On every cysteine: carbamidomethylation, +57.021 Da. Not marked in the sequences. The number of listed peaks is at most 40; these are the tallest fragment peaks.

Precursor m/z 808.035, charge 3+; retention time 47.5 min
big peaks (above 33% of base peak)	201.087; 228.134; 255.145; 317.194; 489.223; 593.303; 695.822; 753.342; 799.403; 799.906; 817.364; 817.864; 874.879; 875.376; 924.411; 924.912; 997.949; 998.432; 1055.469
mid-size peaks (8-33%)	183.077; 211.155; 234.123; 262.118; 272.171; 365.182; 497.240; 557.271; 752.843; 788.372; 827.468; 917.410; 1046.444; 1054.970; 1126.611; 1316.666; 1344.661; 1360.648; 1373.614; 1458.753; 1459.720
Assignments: b2-H2O+ (183.077), b2+ (201.087), y3+ (317.194), y8++ (497.240), b5-H2O+ (557.271), y5+ (593.303), y12++ (695.822), y13++ (752.843), y13++ isotope (753.342), y14++ (817.364), y14++ isotope (817.864), y15++ (874.879), y15++ isotope (875.376), y16++ (924.411), y16++ isotope (924.912), y17++ (997.949), y18++ (1054.970), y12-NH3+ (1373.614)
Putative peptide: EALNFVDENPNADREDFEAAR (confident, 99%)
Elemental formula: C102H152N30O39 | Theoretical neutral mass: 2421.0833 Da | Cleavages seen: 11 of 20

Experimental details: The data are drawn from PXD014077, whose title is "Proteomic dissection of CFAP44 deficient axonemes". Origin (species): Leishmania mexicana MHOM/GT/2001/U1103. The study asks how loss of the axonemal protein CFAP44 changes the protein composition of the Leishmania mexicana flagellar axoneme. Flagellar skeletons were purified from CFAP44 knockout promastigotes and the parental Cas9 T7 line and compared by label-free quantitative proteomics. Digestion was done with trypsin. Data were collected with HCD fragmentation on Q Exactive.